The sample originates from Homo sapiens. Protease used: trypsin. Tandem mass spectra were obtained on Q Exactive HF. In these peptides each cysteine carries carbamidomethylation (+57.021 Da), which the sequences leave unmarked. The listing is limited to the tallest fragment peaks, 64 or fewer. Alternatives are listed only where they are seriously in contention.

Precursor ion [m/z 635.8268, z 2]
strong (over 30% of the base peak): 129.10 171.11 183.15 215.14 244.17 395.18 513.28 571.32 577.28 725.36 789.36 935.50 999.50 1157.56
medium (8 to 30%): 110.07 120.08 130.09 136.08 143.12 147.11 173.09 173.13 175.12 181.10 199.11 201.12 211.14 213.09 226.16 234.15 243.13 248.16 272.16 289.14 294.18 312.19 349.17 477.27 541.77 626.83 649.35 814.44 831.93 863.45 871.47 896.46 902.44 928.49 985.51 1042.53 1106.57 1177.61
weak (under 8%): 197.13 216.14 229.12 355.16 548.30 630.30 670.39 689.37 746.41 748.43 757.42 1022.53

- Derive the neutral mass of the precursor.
  1269.639 Da, the result of (m/z minus 1.00728) times 2.

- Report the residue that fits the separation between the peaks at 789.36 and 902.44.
  The residue mass of leucine or isoleucine (L/I) is 113.08, which matches the gap of 113.08.

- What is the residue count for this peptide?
  Its length is 12 residues.

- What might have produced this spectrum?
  {"VATPLPDPM(+15.99)ASR": "99%"}

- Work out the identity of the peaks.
  143.12 a2
171.11 b2
175.12 y1
244.17 a3
272.16 b3
294.18 int. TPL-H2O
312.19 int. TPL
395.18 y7(2+)
513.28 y5-CH4SO
541.77 y10-H2O(2+)
577.28 y5
626.83 precursor-H2O(2+)
725.36 y7-CH4SO
789.36 y7
902.44 y8
935.50 y9-CH4SO
999.50 y9

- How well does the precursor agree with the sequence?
  By calculation the m/z is 635.8266, which means an error of +0.3 ppm.

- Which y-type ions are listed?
  y1, y5, y7, y8 and y9.

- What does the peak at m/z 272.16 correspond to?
  m/z 272.16: b3, the first 3 residues (VAT), charge 1+.